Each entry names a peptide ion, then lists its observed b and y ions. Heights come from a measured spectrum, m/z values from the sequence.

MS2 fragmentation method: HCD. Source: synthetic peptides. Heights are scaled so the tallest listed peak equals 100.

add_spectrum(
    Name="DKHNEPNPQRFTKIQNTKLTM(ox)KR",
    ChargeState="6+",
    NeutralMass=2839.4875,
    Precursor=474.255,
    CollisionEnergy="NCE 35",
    ms2=[
    (175.119, 100, "y1"),
    (191.098, 19, "b3++"),
    (225.628, 3, "y3++"),
    (244.129, 14, "b2"),
    (248.119, 31, "b4++"),
    (276.152, 17, "y4++"),
    (303.214, 31, "y2"),
    (312.640, 68, "b5++"),
    (332.694, 11, "y5++"),
    (361.167, 14, "b6++"),
    (379.213, 2, "y9+++"),
    (396.742, 9, "y6++"),
    (416.908, 4, "y10+++"),
    (418.188, 13, "b7++"),
    (447.266, 9, "y7++"),
    (450.249, 17, "y3"),
    (459.606, 2, "y11+++"),
    (493.289, 3, "y12+++"),
    (495.231, 21, "b4"),
    (504.287, 22, "y8++"),
    (542.312, 9, "y13+++"),
    (551.297, 46, "y4"),
    (568.316, 24, "y9++"),
    (594.345, 10, "y14+++"),
    (624.274, 17, "b5"),
    (624.858, 12, "y10++"),
    (637.031, 8, "y15+++"),
    (664.381, 44, "y5"),
    (669.382, 51, "y16+++"),
    (707.397, 19, "y17+++"),
    (792.476, 9, "y6"),
    (893.524, 3, "y7"),
    (1007.567, 3, "y8")
]
)

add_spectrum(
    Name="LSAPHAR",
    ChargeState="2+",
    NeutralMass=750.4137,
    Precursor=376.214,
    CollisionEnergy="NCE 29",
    ms2=[
    (175.119, 22, "y1"),
    (201.123, 52, "b2"),
    (240.638, 68, "y4++"),
    (246.156, 10, "y2"),
    (276.156, 18, "y5++"),
    (319.672, 8, "y6++"),
    (383.215, 24, "y3"),
    (480.268, 99, "y4"),
    (551.305, 40, "y5"),
    (638.337, 100, "y6")
]
)

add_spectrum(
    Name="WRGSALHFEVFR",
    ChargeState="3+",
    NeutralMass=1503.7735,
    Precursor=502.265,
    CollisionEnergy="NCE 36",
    ms2=[
    (175.119, 68, "y1"),
    (322.187, 15, "y2"),
    (404.714, 22, "b7++"),
    (417.716, 21, "y6++"),
    (421.256, 24, "y3"),
    (509.777, 4, "y8++"),
    (542.770, 6, "b9++"),
    (550.298, 42, "y4"),
    (558.278, 38, "b5"),
    (671.362, 100, "b6"),
    (697.367, 94, "y5"),
    (808.421, 7, "b7"),
    (834.426, 16, "y6")
]
)

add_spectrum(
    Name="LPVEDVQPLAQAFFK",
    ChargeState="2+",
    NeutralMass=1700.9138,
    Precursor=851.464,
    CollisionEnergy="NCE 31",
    ms2=[
    (147.113, 8, "y1"),
    (211.144, 40, "b2"),
    (294.181, 18, "y2"),
    (310.213, 14, "b3"),
    (439.255, 13, "b4"),
    (441.250, 9, "y3"),
    (461.263, 1, "y8++"),
    (512.287, 25, "y4"),
    (525.293, 1, "y9++"),
    (554.282, 23, "b5"),
    (640.345, 14, "y5"),
    (653.350, 13, "b6"),
    (711.382, 16, "y6"),
    (781.409, 20, "b7"),
    (794.922, 15, "y14++"),
    (824.466, 5, "y7"),
    (878.462, 2, "b8"),
    (921.519, 100, "y8"),
    (991.546, 3, "b9"),
    (1049.578, 18, "y9"),
    (1062.583, 3, "b10"),
    (1148.646, 14, "y10"),
    (1190.642, 1, "b11"),
    (1261.679, 2, "b12"),
    (1263.673, 18, "y11"),
    (1392.716, 24, "y12"),
    (1408.747, 1, "b13"),
    (1491.784, 12, "y13"),
    (1588.837, 1, "y14")
]
)

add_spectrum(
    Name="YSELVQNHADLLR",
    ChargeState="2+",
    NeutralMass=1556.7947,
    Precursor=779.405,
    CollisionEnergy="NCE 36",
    ms2=[
    (175.119, 47, "y1"),
    (251.103, 29, "b2"),
    (288.203, 9, "y2"),
    (362.709, 9, "y6++"),
    (380.145, 50, "b3"),
    (401.287, 66, "y3"),
    (483.759, 8, "y8++"),
    (493.229, 19, "b4"),
    (516.314, 17, "y4"),
    (587.351, 31, "y5"),
    (589.836, 9, "y10++"),
    (724.410, 58, "y6"),
    (838.453, 54, "y7"),
    (966.512, 100, "y8"),
    (1065.580, 75, "y9"),
    (1178.664, 22, "y10"),
    (1307.707, 7, "y11")
]
)

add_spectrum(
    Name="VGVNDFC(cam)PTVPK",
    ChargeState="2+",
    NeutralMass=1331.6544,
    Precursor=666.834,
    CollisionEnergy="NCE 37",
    ms2=[
    (147.113, 17, "y1"),
    (157.097, 23, "b2"),
    (244.166, 100, "y2"),
    (256.166, 6, "b3"),
    (343.234, 8, "y3"),
    (351.186, 1, "y6++"),
    (370.208, 3, "b4"),
    (444.282, 2, "y4"),
    (485.235, 3, "b5"),
    (541.334, 29, "y5"),
    (632.304, 1, "b6"),
    (701.365, 10, "y6"),
    (792.334, 1, "b7"),
    (848.433, 7, "y7"),
    (963.460, 5, "y8"),
    (990.435, 1, "b9"),
    (1077.503, 7, "y9"),
    (1176.572, 1, "y10"),
    (1233.593, 2, "y11")
]
)